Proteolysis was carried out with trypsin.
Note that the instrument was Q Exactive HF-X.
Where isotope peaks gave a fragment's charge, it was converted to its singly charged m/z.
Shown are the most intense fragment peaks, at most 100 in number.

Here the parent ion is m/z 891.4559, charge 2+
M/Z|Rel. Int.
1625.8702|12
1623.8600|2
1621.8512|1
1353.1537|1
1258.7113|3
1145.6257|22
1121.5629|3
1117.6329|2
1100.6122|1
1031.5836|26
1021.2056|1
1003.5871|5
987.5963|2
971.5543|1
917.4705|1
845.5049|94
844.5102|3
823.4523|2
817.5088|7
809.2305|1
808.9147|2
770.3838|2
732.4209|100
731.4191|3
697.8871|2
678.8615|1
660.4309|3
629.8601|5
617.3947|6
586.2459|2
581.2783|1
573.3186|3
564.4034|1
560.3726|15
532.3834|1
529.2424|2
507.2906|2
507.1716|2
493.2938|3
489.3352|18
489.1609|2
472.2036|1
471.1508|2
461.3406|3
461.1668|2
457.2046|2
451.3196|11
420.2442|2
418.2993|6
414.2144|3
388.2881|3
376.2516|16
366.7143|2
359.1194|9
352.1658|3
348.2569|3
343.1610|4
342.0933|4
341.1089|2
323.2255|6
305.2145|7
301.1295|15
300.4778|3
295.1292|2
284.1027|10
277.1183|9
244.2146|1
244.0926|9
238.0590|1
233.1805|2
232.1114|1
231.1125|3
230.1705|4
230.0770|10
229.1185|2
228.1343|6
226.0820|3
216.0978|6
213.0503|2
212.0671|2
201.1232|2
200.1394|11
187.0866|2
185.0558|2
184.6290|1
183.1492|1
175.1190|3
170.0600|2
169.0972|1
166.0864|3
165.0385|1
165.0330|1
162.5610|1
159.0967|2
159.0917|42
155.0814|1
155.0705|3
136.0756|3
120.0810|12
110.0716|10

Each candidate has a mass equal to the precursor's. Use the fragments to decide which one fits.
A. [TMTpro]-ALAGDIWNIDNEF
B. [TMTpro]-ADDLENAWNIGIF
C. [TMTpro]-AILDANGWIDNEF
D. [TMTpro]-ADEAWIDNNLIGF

Choice A, [TMTpro]-ALAGDIWNIDNEF.

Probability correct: 99%
Peak annotations: 166.0864 -> y1, 295.1292 -> y2, 376.2516 -> b1, 489.3352 -> b2, 560.3726 -> b3, 617.3947 -> b4, 732.4209 -> b5, 845.5049 -> b6, 1031.5836 -> b7, 1145.6257 -> b8, 1258.7113 -> b9, 277.1183 -> y2-H2O, 507.1716 -> y4-NH3, 348.2569 -> a1, 461.3406 -> a2, 532.3834 -> a3, 817.5088 -> a6, 1003.5871 -> a7, 1117.6329 -> a8, 200.1394 -> internal NI-CO, 201.1232 -> internal DI-CO, 216.0978 -> internal NE-CO, 226.0820 -> internal NE-H2O, 228.1343 -> internal NI, 229.1185 -> internal DI, 230.0770 -> internal DN, 244.0926 -> internal NE, 301.1295 -> internal WN, 341.1089 -> internal DNE-H2O, 343.1610 -> internal NID, 359.1194 -> internal DNE, 414.2144 -> internal IWN, 457.2046 -> internal NIDN, 472.2036 -> internal IDNE, 529.2424 -> internal DIWN, 120.0810 -> Imm-F, 159.0917 -> Imm-W, 305.2145 -> intact tag